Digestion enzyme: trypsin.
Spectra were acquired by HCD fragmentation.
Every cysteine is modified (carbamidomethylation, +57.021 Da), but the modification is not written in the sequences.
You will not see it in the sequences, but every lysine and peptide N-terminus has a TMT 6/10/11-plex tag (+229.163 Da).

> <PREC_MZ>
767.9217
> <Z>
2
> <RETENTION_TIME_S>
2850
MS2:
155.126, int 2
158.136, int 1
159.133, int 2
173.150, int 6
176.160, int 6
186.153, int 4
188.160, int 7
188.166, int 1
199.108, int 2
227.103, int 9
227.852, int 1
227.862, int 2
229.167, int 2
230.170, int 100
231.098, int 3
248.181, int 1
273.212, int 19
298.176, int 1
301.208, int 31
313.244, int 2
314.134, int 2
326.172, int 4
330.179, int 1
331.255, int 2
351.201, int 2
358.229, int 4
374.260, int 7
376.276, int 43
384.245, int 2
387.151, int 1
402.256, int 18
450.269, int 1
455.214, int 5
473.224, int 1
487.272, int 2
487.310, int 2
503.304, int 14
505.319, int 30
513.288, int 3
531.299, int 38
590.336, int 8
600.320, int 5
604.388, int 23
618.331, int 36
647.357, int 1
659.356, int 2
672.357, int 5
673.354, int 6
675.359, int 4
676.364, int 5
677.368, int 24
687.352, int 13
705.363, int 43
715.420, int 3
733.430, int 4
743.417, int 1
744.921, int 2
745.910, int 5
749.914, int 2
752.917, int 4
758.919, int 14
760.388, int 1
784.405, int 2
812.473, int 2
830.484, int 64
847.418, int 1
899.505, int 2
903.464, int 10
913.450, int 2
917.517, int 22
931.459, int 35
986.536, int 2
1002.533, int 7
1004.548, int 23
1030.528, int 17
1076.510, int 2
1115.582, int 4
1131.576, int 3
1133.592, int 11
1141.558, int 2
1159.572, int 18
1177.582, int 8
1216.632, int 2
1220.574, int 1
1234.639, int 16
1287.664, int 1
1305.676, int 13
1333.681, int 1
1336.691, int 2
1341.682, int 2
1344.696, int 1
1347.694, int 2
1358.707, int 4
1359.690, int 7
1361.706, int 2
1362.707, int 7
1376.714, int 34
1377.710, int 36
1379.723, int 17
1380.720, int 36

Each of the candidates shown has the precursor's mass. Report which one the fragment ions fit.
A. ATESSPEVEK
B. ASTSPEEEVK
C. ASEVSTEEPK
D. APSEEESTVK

A, sequence ATESSPEVEK.

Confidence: near certain
Peaks accounted for:
* 199.108 = internal PE-CO
* 227.103 = internal PE
* 230.170 = cleaved tag
* 231.098 = internal TE
* 273.212 = a1
* 301.208 = b1
* 314.134 = internal SPE
* 326.172 = internal PEV
* 374.260 = a2
* 376.276 = y1
* 384.245 = b2-H2O
* 402.256 = b2
* 455.214 = internal PEVE
* 487.310 = y2-H2O
* 503.304 = a3
* 505.319 = y2
* 513.288 = b3-H2O
* 531.299 = b3
* 590.336 = a4
* 600.320 = b4-H2O
* 604.388 = y3
* 618.331 = b4
* 677.368 = a5
* 687.352 = b5-H2O
* 705.363 = b5
* 715.420 = y4-H2O
* 733.430 = y4
* 758.919 = precursor-H2O++
* 784.405 = b6-H2O
* 812.473 = y5-H2O
* 830.484 = y5
* 899.505 = y6-H2O
* 903.464 = a7
* 913.450 = b7-H2O
* 917.517 = y6
* 931.459 = b7
* 986.536 = y7-H2O
* 1002.533 = a8
* 1004.548 = y7
* 1030.528 = b8
* 1115.582 = y8-H2O
* 1131.576 = a9
* 1133.592 = y8
* 1141.558 = b9-H2O
* 1159.572 = b9
* 1216.632 = y9-H2O
* 1234.639 = y9